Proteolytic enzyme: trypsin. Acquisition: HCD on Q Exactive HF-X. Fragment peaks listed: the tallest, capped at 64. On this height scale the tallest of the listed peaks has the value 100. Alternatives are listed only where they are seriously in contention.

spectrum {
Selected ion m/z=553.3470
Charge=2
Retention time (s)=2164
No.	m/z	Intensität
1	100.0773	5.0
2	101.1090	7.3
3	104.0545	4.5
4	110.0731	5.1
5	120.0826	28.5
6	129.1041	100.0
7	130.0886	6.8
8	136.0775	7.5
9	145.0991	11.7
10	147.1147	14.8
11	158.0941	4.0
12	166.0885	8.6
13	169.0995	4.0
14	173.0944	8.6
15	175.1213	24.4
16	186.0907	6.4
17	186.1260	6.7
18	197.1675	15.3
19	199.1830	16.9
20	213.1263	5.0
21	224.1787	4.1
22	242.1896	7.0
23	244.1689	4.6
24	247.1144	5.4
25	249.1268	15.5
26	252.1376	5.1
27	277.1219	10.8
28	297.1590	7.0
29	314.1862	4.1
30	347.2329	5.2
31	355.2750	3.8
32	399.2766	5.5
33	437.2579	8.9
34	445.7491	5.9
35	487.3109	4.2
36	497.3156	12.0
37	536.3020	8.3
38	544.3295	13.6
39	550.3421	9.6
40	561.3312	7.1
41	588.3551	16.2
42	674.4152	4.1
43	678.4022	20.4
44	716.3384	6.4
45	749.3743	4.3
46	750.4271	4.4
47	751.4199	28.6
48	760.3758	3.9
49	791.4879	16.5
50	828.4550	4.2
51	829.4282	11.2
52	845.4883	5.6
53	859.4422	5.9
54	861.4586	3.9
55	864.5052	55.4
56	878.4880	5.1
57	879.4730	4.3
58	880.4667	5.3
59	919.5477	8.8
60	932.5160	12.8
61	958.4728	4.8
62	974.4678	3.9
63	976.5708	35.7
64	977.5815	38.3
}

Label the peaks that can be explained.
* 175.12 = y1 +R
* 588.36 = y5
* 751.42 = y6 +Y
* 864.51 = y7 +L
* 242.19 = b2 +KI
* 355.28 = b3 +L
* 158.09 = y1-NH3
* 224.18 = b2-H2O
* 101.11 = a1
* 136.08 = Y immonium

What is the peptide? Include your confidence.
KILYTVVNR
Reliability: 99%
Looks chimeric with: ATSGNIDVTVK [z=2] - y1 147.11, b2 173.09, y3 347.23, y5 561.33, y6 674.42, y8 845.49, y9 932.52